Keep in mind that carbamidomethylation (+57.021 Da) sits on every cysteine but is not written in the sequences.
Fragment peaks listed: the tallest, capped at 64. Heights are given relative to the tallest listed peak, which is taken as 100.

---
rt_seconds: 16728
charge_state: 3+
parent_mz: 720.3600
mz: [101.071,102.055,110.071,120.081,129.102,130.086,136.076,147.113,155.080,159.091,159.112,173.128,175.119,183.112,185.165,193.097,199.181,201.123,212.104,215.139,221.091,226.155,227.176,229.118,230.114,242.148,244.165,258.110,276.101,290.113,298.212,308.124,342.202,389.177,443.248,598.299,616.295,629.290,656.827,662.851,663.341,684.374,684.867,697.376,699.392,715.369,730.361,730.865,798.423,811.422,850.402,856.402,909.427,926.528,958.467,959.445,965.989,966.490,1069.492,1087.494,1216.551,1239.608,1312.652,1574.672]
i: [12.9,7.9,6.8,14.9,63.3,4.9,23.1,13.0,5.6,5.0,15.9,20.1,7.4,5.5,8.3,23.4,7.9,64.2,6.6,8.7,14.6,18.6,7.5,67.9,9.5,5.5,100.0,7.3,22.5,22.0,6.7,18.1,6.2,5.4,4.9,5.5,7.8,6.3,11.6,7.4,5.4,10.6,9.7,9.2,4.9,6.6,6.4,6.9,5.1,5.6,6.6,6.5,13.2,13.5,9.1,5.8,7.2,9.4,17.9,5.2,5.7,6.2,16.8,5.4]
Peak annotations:
* 147.113 = y1 +K
* 244.165 = y2 +P
* 616.295 = y5 +EQD
* 715.369 = y6 +V
* 958.467 = y8 +GW
* 1087.494 = y9 +E
* 1312.652 = y11 +PK
* 656.827 = y11^2
* 730.361 = y12^2 +F
* 909.427 = y15^2 +TQE
* 965.989 = y16^2 +L
* 229.118 = b2 +VE
* 342.202 = b3 +L
* 443.248 = b4 +T
* 129.102 = y1-H2O
* 130.086 = y1-NH3
* 226.155 = y2-H2O
* 1069.492 = y9-H2O
* 850.402 = y14-NH3^2
* 201.123 = a2
* 212.104 = TQ-H2O internal
* 215.139 = LT internal
* 230.114 = TQ internal
* 258.110 = QE internal
* 598.299 = PKEGW internal
* 101.071 = imm Q
* 102.055 = imm E
* 120.081 = imm F
* 159.091 = imm W
* 730.865 = y12^2 13C
* 966.490 = y16^2 13C
What it could be:
1. VELTQEFPKEGWVEQDPK [99%]
PTMs: none
Intensity explained: 62%
Cleavages seen: 11 of 17
Protein match: Glycerol kinase 2 (GK2, Q14410)
Residues: 41-58
Organism: Homo sapiens
Precursor neutral mass: 2158.058 Da
Order taken from the database: V1-E2, Q5-E6, P8-K9, G11-W12, E14-D16

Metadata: Sample organism: Homo sapiens. Sample details: material: ejaculated spermatozoa. Proteolytic enzyme: trypsin. Fragmentation: HCD.